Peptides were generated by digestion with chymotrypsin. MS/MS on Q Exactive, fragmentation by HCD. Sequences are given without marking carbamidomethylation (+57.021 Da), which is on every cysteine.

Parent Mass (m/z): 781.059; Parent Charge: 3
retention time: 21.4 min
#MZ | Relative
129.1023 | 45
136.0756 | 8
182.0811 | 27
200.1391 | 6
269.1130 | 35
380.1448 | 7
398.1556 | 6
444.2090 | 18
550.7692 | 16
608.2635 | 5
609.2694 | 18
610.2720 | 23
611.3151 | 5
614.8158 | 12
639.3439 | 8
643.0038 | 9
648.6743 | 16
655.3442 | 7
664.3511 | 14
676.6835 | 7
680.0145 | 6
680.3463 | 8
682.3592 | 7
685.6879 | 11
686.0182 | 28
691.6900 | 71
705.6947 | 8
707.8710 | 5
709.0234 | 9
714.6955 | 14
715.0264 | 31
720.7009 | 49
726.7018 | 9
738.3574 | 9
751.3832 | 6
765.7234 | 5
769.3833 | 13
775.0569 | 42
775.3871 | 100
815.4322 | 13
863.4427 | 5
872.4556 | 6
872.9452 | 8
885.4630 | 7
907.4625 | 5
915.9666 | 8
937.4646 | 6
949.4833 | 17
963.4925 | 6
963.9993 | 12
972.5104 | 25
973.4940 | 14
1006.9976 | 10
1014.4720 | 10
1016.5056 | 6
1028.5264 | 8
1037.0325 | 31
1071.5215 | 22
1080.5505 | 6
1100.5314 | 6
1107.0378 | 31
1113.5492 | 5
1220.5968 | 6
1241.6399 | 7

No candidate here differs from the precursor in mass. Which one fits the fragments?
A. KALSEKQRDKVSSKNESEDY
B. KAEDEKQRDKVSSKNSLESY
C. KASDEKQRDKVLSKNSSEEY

Answer: B
Matched fragment ions of the b and y series: 5 for A, 24 for B and 5 for C.

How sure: 99%
Fragment ions: Imm-Y at 136.0756, y1 at 182.0811, b2 at 200.1391, y2 at 269.1130, y3-H2O at 380.1448, y3 at 398.1556, b4 at 444.2090, b9^2 at 550.7692, b10^2 at 614.8158, b11-H2O^2 at 655.3442, b11^2 at 664.3511, b12^2 at 707.8710, y19^3 at 738.3574, b13^2 at 751.3832, precursor-H2O^3 at 775.0569, precursor-NH3^3 at 775.3871, b14^2 at 815.4322, b15-H2O^2 at 863.4427, b15^2 at 872.4556, b16-NH3^2 at 907.4625, b16^2 at 915.9666, y16^2 at 949.4833, b17-NH3^2 at 963.9993, b17^2 at 972.5104, y17^2 at 1006.9976, y9 at 1014.4720, b18-NH3^2 at 1028.5264, b18^2 at 1037.0325, y18^2 at 1071.5215, b19^2 at 1080.5505, b9 at 1100.5314, y19^2 at 1107.0378, y10 at 1113.5492, y11 at 1241.6399